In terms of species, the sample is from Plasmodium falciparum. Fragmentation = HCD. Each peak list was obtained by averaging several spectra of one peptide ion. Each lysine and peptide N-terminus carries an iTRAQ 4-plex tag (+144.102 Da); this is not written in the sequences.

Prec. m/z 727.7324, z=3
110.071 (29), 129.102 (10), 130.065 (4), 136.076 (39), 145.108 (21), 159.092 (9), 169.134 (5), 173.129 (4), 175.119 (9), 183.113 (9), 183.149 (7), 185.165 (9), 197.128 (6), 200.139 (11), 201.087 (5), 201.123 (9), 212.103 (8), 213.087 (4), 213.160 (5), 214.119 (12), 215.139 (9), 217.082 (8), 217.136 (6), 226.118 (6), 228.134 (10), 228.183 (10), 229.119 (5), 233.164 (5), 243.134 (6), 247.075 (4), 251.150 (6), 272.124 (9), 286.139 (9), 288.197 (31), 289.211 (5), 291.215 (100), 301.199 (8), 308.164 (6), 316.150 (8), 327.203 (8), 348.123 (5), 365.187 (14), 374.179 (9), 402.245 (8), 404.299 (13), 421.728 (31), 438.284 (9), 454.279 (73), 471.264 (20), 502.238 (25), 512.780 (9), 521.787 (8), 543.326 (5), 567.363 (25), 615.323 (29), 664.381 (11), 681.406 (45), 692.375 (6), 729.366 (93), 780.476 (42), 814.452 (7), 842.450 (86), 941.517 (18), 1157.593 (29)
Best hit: NDQLNIVTDMIVNLYK
Probability: 0.99
PTMs: only the fixed ones
Elemental formula: C91[13C]6H161N23[15N]2O29S
Calculated monoisotopic mass: 2180.1755 Da
Matched intensity: 69%
Backbone bonds with an ion: 12 of 15
Matched peaks: imm(Y) = 136.076 | tag ion = 145.108 | int(VT-CO) = 173.129 | int(VT-H2O) = 183.113 | int(IV-CO) = 185.165 | int(LN-CO) = 200.139 | int(VT) = 201.123 | int(IV) = 213.160 | int(VN) = 214.119 | int(TD) = 217.082 | int(LN) = 228.134 | int(DM) = 247.075 | y1 = 291.215 | int(VTD) = 316.150 | int(NIV) = 327.203 | int(TDM) = 348.123 | b2 = 374.179 | y2 = 454.279 | b3 = 502.238 | y3 = 567.363 | b4 = 615.323 | y4-NH3 = 664.381 | y4 = 681.406 | b5 = 729.366 | y5 = 780.476 | a6 = 814.452 | b6 = 842.450 | b7 = 941.517 | b9 = 1157.593